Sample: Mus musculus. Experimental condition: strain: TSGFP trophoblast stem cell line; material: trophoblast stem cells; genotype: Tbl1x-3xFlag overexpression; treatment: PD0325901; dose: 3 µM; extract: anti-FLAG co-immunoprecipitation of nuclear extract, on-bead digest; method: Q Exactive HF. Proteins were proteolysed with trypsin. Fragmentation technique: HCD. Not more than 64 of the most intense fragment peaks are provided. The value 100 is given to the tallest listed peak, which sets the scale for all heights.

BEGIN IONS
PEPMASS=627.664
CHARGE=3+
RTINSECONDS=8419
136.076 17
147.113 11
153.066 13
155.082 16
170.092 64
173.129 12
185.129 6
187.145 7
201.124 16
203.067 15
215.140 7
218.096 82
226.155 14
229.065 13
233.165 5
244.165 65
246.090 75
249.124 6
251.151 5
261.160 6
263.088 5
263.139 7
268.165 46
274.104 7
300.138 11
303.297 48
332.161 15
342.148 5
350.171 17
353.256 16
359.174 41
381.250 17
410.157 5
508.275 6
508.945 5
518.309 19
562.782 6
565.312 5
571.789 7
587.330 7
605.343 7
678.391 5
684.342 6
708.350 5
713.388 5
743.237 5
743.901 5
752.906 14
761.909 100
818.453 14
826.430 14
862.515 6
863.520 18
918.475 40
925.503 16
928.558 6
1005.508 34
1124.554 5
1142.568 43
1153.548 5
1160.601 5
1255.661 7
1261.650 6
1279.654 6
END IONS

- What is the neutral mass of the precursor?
  1879.970 Da [(m/z − 1.00728) × 3].

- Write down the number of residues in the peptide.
  It contains 17 residues.

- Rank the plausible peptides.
  NMLPGLIHSPLIC[Methylthio]TTPK
Confidence: 0.99
Close rivals: none

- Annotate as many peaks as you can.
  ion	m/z
y1	147.113
internal-PG	155.082
a2	218.096
y2-H2O	226.155
b2-NH3	229.065
y2	244.165
b2	246.090
internal-IH	251.151
internal-IC[Methylthio]	263.088
internal-LPG	268.165
b3-NH3	342.148
b3	359.174
internal-LPGL	381.250
y14^3	508.275
internal-PGLIH	518.309
y10-H2O^2	562.782
y10^2	571.789
b11^2	587.330
internal-PGLIHS	605.343
y6	708.350
y13^2	713.388
y14-H2O^2	752.906
y14^2	761.909
y15^2	818.453
y8	918.475
y9	1005.508
y10-H2O	1124.554
y10	1142.568
y11	1255.661